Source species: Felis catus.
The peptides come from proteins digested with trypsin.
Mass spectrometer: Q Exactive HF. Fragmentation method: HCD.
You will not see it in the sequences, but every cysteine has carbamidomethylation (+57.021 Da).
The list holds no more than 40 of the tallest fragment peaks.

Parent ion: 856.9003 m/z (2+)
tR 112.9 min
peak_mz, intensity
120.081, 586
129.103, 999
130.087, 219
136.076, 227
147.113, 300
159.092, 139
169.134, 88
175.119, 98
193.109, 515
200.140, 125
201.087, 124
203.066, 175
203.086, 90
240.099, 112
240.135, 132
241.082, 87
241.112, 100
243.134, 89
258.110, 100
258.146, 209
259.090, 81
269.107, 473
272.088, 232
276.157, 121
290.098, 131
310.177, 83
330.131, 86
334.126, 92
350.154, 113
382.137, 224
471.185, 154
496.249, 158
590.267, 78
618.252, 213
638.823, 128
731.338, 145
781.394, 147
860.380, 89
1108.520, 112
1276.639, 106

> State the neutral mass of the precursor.
Subtract 1.00728 from the m/z and multiply the result by 2: 1711.786 Da.

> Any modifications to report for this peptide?
None to report.

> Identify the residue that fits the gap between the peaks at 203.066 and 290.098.
The step is 87.032; serine (S) has residue mass 87.032 and matches it.

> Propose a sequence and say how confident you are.
SDSFPPVSDWVWYK 0.99

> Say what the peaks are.
147.113 y(1); 310.177 y(2); 1276.639 y(10); 638.823 y(10)++; 203.066 b(2); 290.098 b(3); 129.103 y(1)-H2O; 130.087 y(1)-NH3; 272.088 b(3)-H2O; 120.081 F immonium; 136.076 Y immonium; 159.092 W immonium
Probably co-isolated: HMMAFIEQEANEKAEEIDAKAEEEFNIEK/4 at m/z 856.65, with 269.107 b(2); 276.157 y(2); 471.185 b(4); 618.252 b(5); 731.338 b(6); 860.380 b(7); 1108.520 y(9)